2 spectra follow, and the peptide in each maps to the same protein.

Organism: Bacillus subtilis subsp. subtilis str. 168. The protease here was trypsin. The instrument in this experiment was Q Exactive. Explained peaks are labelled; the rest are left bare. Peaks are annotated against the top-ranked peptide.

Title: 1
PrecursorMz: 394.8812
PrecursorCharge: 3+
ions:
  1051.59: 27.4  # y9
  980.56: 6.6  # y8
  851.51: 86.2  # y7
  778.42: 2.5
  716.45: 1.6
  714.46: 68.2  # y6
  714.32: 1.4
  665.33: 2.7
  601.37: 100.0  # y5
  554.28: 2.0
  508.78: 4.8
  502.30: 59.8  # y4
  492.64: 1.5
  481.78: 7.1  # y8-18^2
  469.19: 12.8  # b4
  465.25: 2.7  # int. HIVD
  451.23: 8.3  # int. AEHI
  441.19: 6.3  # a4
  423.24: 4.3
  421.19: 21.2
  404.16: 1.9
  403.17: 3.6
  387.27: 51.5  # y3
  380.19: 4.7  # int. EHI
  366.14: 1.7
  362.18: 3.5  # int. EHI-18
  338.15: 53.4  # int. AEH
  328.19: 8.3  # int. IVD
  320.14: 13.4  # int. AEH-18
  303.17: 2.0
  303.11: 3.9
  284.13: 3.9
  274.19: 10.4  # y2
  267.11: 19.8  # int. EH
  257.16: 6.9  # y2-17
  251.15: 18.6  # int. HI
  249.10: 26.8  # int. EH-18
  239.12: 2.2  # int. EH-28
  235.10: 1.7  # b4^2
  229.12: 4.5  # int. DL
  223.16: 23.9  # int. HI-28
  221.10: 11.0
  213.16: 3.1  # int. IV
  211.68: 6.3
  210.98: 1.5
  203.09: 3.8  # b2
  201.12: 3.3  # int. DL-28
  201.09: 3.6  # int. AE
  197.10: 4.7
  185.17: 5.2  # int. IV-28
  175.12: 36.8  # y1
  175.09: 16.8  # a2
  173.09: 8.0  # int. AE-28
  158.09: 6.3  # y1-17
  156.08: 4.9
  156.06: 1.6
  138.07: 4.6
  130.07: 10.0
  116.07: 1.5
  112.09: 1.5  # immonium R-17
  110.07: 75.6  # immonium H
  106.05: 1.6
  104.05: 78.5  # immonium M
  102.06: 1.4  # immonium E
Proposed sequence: MAEHIVDLVR (99%)

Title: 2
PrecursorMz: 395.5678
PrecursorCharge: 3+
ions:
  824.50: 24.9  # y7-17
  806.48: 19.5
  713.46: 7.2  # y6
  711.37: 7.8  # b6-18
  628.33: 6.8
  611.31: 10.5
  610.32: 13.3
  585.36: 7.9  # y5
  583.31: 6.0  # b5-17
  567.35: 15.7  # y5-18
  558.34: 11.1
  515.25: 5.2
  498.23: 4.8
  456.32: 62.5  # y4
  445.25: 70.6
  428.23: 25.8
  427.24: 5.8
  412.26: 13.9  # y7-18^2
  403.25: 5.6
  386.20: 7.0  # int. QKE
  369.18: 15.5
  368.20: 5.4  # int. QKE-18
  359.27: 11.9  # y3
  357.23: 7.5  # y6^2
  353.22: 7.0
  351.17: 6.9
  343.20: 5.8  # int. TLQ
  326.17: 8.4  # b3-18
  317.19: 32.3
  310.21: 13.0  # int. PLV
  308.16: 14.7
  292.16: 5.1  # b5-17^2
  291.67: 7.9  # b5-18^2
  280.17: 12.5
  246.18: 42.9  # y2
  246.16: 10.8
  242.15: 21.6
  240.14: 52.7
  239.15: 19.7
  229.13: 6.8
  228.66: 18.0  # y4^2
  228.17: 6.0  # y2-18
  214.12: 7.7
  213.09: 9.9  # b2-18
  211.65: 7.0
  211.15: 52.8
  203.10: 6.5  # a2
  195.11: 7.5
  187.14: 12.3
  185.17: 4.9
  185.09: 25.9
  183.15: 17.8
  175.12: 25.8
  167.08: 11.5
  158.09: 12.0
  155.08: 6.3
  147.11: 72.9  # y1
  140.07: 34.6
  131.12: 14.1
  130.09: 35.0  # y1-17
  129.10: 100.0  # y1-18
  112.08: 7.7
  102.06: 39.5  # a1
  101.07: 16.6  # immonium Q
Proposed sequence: ETLQKEPLVK (99%)

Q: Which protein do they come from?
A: Aerobic glycerol-3-phosphate dehydrogenase (glpD, P18158).

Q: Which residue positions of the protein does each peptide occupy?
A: ETLQKEPLVK (147-156), MAEHIVDLVR (383-392).

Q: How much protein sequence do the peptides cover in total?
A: 4% of the protein: 20 of 555 residues.